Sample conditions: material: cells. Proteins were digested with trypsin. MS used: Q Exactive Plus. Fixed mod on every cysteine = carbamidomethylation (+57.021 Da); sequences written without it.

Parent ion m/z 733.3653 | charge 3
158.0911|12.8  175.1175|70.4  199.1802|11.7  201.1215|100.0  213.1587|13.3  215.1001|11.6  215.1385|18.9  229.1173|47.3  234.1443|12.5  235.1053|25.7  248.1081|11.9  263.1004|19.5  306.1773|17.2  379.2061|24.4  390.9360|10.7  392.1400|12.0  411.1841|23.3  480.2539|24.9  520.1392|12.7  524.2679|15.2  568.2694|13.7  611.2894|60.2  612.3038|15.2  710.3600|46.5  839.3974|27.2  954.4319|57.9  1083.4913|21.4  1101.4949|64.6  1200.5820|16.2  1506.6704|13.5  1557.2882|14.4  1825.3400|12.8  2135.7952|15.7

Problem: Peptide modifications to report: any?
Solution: No, there is none to report.

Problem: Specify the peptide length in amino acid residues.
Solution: 20 residues long.

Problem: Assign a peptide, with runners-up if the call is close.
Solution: DLATENGALLVFDEVMTGFR [99%]

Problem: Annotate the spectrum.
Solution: {"175.1175": "y1", "379.2061": "y3", "480.2539": "y4", "611.2894": "y5", "710.3600": "y6", "839.3974": "y7", "954.4319": "y8", "1101.4949": "y9", "1200.5820": "y10", "229.1173": "b2", "158.0911": "y1-NH3", "1083.4913": "y9-H2O", "201.1215": "a2", "213.1587": "internal LV", "235.1053": "internal FD-CO", "263.1004": "internal FD", "392.1400": "internal FDE"}

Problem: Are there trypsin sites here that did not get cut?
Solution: No.

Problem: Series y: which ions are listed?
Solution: y1, y3, y4, y5, y6, y7, y8, y9 and y10.

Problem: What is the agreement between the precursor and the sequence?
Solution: The theoretical value, m/z 733.3648, yields a relative error of +0.7 ppm.